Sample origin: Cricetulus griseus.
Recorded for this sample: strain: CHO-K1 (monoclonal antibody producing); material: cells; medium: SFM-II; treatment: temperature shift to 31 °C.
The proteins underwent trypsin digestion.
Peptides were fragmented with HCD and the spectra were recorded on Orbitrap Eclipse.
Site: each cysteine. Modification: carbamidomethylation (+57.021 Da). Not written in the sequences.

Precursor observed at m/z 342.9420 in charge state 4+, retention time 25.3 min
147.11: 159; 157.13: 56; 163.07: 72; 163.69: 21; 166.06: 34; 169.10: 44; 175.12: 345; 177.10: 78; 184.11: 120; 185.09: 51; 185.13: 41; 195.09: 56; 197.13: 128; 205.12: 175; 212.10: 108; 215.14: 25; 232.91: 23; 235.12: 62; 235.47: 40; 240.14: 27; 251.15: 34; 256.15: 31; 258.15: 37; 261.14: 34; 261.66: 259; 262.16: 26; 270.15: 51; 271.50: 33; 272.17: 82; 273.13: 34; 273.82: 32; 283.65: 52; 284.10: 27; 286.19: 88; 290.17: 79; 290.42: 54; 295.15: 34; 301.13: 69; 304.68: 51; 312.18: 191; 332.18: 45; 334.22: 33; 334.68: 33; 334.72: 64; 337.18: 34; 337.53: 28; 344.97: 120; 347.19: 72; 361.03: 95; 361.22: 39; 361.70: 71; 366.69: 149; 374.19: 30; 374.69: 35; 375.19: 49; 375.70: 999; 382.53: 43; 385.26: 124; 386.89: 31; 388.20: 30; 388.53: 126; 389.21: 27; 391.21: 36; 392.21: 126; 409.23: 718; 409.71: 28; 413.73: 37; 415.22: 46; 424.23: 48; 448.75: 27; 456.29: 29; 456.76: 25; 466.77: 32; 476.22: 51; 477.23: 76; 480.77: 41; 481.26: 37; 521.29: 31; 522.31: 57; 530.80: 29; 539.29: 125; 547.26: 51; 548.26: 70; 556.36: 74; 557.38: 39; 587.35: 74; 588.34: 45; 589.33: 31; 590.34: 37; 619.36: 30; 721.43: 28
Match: QT[-18.0106]PTRPSPLPHR (prob. 0.75); or QTPT[-18.0106]RPSPLPHR (prob. 0.10); or something else (prob. 0.15)
Too few site-determining ions to place the modification firmly.
Source protein: KH domain-containing, RNA-binding, signal transduction-associated protein 1 (Khdrbs1, G3H953); Residues: 32-43; Taxon: Cricetulus griseus
Marked peaks for the leading candidate: b7++ = 375.70; y3 = 409.23; y1 = 175.12; y4++ = 261.66; y2 = 312.18; y3++ = 205.12; b7-H2O++ = 366.69; internal PTRPS = 539.29; a2 = 184.11; b2 = 212.10; y10++++ = 290.17; internal PH = 235.12; y4 = 522.31; y10++++ isotope = 290.42; b5++ = 283.65; internal PS = 185.09; b8++ = 424.23; b8-H2O++ = 415.22; b6++ = 332.18; b9++ = 480.77; y2-NH3 = 295.15; y5 = 619.36; y9++ = 530.80